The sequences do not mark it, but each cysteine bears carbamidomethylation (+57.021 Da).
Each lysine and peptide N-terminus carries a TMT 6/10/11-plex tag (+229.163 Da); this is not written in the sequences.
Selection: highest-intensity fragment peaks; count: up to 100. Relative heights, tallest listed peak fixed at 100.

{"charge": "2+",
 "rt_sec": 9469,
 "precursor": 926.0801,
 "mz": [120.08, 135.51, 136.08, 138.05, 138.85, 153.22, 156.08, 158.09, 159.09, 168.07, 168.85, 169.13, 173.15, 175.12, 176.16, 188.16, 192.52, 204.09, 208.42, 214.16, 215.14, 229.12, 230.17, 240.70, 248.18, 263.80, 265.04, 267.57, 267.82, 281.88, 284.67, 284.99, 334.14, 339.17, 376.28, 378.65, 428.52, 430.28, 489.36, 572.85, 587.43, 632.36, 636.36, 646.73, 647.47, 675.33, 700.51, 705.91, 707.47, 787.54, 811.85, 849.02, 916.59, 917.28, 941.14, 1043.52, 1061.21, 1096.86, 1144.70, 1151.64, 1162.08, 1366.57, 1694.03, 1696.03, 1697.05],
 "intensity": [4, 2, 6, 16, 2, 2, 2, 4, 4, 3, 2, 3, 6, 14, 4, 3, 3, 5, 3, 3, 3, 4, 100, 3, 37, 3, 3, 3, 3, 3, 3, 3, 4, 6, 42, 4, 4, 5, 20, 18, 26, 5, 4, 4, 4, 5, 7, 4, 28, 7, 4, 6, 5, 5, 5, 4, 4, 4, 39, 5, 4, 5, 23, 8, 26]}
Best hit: KISELDAFLK
ID confidence: 0.99
Mods: only the fixed ones
Chemical formula: C78[13C]12H150N15[15N]3O22
Monoisotopic mass: 1850.1486 Da
Precursor error: -1.6 ppm
Explained intensity: 51%
Bond coverage: 7 of 9
Measured neutral mass: 1850.146 Da
Order taken from the database: L5-D6, A7-F8
Assignments:
- imm. F, 120.08
- intact tag, 230.17
- internal DAF, 334.14
- y1, 376.28
- y2, 489.36
- b6²⁺, 572.85
- b1, 587.43
- b2, 700.51
- y4, 707.47
- b3, 787.54
- b4, 916.59
- b6, 1144.70
- y8, 1151.64

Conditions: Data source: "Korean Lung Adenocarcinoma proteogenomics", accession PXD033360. Organism(s): Homo sapiens. Experimental condition: material: lung tissue; clinical group: never-smoker lung adenocarcinoma without EGFR or ALK alteration; extract: tryptic peptides, high-pH reversed-phase fraction, global proteome; fraction: 17. Proteins were proteolysed with trypsin. The peptide ions were fragmented by HCD; the mass spectrometer was Q Exactive.